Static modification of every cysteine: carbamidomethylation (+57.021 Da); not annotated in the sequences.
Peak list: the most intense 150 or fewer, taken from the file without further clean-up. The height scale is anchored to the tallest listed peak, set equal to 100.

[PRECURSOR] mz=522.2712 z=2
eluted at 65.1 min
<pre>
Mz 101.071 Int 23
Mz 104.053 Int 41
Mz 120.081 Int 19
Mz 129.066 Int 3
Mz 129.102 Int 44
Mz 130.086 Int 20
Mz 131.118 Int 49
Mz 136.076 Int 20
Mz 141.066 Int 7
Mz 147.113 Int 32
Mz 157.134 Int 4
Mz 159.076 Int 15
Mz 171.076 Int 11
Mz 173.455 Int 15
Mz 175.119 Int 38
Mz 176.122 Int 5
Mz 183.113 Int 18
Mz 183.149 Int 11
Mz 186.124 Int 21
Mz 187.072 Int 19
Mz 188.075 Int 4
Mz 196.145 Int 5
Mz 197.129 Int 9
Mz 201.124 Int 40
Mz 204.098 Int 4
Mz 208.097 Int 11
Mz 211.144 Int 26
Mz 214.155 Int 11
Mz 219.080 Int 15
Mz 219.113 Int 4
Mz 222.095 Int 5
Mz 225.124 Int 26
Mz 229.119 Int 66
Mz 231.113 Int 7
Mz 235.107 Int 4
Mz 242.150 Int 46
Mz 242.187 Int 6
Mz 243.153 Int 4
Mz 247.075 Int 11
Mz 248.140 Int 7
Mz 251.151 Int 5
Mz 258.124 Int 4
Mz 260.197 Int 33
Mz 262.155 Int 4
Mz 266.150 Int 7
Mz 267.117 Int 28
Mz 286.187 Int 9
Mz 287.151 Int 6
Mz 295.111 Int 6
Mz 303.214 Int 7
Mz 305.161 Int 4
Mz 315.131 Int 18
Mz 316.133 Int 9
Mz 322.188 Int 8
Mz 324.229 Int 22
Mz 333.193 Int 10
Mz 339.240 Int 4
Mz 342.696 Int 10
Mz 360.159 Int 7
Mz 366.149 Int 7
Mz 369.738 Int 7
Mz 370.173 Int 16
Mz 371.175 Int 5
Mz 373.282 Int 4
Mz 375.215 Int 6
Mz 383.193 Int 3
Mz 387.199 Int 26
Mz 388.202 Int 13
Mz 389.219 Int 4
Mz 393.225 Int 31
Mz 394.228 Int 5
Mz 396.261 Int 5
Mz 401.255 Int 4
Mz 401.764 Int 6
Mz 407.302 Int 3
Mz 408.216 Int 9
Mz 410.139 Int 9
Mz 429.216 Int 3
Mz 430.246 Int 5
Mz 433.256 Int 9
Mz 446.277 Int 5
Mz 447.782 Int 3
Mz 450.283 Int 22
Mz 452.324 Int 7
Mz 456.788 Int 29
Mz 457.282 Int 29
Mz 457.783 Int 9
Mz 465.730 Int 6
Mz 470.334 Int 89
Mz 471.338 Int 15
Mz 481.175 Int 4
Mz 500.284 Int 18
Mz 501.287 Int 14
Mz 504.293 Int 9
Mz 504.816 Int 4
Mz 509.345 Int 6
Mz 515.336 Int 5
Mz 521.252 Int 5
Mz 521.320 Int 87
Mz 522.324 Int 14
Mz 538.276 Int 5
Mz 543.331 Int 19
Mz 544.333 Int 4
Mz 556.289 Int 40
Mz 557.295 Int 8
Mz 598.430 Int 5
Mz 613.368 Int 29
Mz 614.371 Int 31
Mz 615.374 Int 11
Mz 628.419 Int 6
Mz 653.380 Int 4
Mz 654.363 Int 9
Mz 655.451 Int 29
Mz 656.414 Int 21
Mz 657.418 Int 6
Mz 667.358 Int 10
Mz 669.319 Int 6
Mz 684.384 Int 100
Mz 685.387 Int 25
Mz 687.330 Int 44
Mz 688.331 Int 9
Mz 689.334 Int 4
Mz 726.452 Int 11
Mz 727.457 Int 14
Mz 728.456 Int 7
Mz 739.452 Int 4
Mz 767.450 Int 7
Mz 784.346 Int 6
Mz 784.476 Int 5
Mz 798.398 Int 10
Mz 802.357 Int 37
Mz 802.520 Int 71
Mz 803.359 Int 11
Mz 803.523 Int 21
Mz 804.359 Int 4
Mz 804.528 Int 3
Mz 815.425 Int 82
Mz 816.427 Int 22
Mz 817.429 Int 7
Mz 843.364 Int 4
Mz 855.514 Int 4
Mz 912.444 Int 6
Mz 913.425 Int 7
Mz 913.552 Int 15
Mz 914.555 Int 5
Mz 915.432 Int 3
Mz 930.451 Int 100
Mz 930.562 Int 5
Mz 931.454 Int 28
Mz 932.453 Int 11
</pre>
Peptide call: IDMYAFRK (99%)
Calculated mass: 1042.5270 Da
Explained intensity: 33%
Bond coverage: 6 of 7
Source protein: Leucine-rich repeat domain-containing protein (HMPREF0397_0753, D5RC18)
Protein's organism: Fusobacterium nucleatum
Precursor neutral mass: 1042.528 Da
Ion assignments: 147.113 y1 | 303.214 y2 | 450.283 y3 | 684.384 y5 | 342.696 y5(2+) | 815.425 y6 | 408.216 y6(2+) | 930.451 y7 | 465.730 y7(2+) | 229.119 b2 | 360.159 b3 | 129.102 y1-H2O | 130.086 y1-NH3 | 286.187 y2-NH3 | 433.256 y3-NH3 | 504.293 y4-NH3 | 667.358 y5-NH3 | 798.398 y6-NH3 | 912.444 y7-H2O | 913.425 y7-NH3 | 201.124 a2 | 366.149 int MYA | 375.215 int AFR | 410.139 int DMY | 481.175 int DMYA | 538.276 int YAFR | 104.053 M immonium | 120.081 F immonium | 136.076 Y immonium | 685.387 y5 13C | 816.427 y6 13C | 817.429 y6 13C2 | 931.454 y7 13C | 932.453 y7 13C2

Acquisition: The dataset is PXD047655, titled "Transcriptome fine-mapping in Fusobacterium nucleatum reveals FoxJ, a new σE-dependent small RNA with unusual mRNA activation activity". The sample was prepared from Fusobacterium nucleatum subsp. nucleatum ATCC 23726. Recorded for this sample: strain: ATCC 23726; material: cells; genome: NZ_CP028109.1. Digested with trypsin. Instrument: Orbitrap Fusion (fragmentation by HCD).